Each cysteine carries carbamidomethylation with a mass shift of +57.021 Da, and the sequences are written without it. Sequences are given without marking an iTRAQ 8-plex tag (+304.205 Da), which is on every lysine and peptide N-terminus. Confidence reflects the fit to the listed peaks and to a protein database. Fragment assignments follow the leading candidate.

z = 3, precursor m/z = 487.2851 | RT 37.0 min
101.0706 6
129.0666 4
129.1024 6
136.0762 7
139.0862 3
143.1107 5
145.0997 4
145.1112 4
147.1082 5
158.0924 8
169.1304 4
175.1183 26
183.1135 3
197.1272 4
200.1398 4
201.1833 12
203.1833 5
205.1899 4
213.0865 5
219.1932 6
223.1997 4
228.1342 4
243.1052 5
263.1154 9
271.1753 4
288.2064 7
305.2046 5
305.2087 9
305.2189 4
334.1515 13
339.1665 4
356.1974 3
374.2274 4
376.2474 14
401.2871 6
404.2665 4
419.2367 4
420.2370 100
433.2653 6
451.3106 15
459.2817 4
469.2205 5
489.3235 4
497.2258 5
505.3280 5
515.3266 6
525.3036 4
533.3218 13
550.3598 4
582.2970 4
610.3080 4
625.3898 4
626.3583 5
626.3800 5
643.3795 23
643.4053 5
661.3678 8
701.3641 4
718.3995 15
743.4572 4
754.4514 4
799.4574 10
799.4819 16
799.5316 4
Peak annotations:
- 175.1183: y1+
- 288.2064: y2+
- 401.2871: y3+
- 515.3266: y4+
- 643.3795: y5+
- 799.4819: y7+
- 420.2370: b1+
- 533.3218: b2+
- 718.3995: b4+
- 158.0924: y1-NH3+
- 271.1753: y2-NH3+
- 626.3583: y5-NH3+
- 701.3641: b4-NH3+
- 799.4574: b5-H2O+
- 505.3280: a2+
- 200.1398: int. VQ-CO
- 228.1342: int. VQ
- 101.0706: imm Q
- 305.2087: cleaved tag
Top candidate: DLQGVQNLLR (99%)
Mass error: -8.7 ppm | Share of listed intensity explained: 53% | Bond coverage: 9 of 9 | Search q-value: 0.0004 | Species: Felis catus | Measured neutral mass: 1458.833 Da | Order taken from the database: none

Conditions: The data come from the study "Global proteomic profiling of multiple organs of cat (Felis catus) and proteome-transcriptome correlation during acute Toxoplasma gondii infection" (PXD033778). Sample species: Felis catus. The proteins were cleaved with trypsin. Source instrument: TripleTOF 5600.